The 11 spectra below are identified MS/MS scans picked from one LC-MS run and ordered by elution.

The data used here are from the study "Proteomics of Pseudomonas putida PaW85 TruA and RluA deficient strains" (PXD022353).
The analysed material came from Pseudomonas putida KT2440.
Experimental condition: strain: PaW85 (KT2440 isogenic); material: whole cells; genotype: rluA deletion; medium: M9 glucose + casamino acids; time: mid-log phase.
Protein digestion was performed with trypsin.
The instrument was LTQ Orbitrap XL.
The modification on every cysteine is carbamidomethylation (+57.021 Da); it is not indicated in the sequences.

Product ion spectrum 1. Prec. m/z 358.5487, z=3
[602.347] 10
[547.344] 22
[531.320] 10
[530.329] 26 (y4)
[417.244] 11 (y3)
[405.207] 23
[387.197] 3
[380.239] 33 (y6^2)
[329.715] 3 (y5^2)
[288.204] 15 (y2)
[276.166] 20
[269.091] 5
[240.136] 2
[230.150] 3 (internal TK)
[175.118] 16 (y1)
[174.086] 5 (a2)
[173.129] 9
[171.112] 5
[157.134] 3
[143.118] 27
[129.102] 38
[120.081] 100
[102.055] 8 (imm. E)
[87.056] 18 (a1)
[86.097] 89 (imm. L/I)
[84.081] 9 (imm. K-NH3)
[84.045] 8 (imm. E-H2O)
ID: NSITKIELR
Confidence: almost certain
Taxon: Pseudomonas putida | Observed mass: 1072.624 Da

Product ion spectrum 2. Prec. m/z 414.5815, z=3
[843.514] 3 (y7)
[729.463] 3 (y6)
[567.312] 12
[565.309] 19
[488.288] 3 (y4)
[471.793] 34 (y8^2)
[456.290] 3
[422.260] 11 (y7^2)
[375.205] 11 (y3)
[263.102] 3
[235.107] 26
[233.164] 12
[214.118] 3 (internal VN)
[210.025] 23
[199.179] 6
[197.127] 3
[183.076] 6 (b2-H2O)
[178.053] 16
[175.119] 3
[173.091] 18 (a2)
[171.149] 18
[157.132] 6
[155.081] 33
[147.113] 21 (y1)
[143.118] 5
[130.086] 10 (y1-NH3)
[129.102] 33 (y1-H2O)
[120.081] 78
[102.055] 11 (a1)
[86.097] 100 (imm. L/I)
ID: EAVVNLKLPMK
Confidence: almost certain
Taxon: Pseudomonas putida | Observed mass: 1240.723 Da

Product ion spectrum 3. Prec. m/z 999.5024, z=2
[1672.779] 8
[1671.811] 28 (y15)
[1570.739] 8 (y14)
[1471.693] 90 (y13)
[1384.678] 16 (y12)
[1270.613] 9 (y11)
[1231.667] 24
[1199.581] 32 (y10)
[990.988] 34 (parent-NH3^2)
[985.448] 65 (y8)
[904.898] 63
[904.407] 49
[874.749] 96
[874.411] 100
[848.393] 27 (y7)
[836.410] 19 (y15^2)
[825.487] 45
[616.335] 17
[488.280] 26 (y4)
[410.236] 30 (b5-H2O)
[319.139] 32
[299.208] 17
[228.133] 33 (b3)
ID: VAGVTVSNATLHNMDEIAR
Confidence: almost certain
Taxon: Pseudomonas putida | Observed mass: 1996.990 Da

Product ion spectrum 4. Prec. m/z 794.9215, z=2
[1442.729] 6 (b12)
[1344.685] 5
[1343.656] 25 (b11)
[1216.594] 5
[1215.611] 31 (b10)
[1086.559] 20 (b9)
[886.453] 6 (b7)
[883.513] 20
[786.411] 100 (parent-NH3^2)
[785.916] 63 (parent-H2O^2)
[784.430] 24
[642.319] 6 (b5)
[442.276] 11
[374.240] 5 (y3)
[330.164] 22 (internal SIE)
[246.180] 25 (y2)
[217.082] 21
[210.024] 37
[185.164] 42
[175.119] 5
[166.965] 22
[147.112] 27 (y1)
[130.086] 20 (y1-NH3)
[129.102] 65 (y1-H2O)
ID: QLREDLMSIEQVK
Confidence: almost certain
Taxon: Pseudomonas putida | Observed mass: 1587.828 Da

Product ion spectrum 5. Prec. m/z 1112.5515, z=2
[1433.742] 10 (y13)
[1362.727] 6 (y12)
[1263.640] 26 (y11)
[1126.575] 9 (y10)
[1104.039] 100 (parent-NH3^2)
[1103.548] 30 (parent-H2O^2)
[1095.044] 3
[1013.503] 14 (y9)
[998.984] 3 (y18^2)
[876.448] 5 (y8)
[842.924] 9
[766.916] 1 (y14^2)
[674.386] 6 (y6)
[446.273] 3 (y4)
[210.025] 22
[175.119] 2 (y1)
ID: QVGEYDVAVHLHSDVEATVR
Confidence: almost certain
Taxon: Pseudomonas putida | Observed mass: 2223.088 Da

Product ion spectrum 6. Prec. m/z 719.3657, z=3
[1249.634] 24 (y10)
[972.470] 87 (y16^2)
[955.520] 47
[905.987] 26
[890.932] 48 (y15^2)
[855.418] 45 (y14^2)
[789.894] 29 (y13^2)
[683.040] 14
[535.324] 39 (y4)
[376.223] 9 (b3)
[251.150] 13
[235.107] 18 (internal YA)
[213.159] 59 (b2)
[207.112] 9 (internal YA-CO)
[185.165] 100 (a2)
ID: VLYAMSELGNDWNKPYKK
Confidence: highly likely
Taxon: Pseudomonas putida | Observed mass: 2155.075 Da

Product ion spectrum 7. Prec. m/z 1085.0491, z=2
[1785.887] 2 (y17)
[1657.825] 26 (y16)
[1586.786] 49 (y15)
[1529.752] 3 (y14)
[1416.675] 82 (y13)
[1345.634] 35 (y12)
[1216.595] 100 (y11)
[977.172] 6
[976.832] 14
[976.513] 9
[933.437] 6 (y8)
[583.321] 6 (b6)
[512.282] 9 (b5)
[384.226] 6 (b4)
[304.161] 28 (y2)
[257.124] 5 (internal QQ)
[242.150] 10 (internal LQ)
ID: AALQQAGIAEPSVACVLADER
Confidence: highly likely
Taxon: Pseudomonas putida | Observed mass: 2168.084 Da

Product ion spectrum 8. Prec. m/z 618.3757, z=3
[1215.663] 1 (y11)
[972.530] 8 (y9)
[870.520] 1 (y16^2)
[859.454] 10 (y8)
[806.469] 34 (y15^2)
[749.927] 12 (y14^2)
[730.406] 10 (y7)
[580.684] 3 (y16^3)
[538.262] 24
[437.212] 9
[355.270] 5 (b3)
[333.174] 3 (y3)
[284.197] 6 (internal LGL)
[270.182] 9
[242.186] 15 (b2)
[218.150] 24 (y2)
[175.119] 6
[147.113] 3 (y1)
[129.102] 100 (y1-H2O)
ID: IKLGLLDKLELGNLDAK
Confidence: almost certain
Taxon: Pseudomonas putida | Observed mass: 1852.105 Da

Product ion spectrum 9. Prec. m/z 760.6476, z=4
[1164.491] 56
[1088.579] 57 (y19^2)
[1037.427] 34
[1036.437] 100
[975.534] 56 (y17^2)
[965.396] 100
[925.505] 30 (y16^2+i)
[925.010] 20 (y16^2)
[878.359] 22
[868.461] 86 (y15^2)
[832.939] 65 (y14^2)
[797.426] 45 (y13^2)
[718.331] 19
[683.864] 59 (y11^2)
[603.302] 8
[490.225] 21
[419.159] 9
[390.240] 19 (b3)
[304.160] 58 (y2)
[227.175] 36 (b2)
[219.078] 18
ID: ILYISCNPETLAANIAQLQDTHRIER
Confidence: highly likely
Taxon: Pseudomonas putida | Observed mass: 3038.561 Da
Another precursor seems to contribute: SMEAVSYYAIQASCDLADER (3+), giving b2 219.078; b4 419.159; y4 490.225; y8 965.396; y9 1036.437; y10 1164.491

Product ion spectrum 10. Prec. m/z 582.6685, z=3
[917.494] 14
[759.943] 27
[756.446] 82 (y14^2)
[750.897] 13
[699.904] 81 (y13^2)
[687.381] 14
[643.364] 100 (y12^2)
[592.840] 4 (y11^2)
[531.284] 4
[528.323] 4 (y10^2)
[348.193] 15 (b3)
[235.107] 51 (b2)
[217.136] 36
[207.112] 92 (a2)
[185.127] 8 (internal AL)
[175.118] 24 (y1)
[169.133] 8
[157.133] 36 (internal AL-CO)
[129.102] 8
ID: SFLITEALRGEGALLR
Confidence: highly likely
Taxon: Pseudomonas putida | Observed mass: 1744.984 Da

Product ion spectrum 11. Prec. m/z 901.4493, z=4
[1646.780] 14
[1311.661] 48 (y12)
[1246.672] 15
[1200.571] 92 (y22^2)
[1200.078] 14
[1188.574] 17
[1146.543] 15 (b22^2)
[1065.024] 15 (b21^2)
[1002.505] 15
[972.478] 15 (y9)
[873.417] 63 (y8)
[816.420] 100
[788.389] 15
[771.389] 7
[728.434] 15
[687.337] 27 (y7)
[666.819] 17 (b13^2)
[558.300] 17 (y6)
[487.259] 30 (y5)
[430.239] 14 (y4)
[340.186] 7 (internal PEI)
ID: HAHFVLDGTGPAELEAPSLDAYPEIVWEAGPSAR
Confidence: highly likely
Taxon: Pseudomonas putida | Observed mass: 3601.768 Da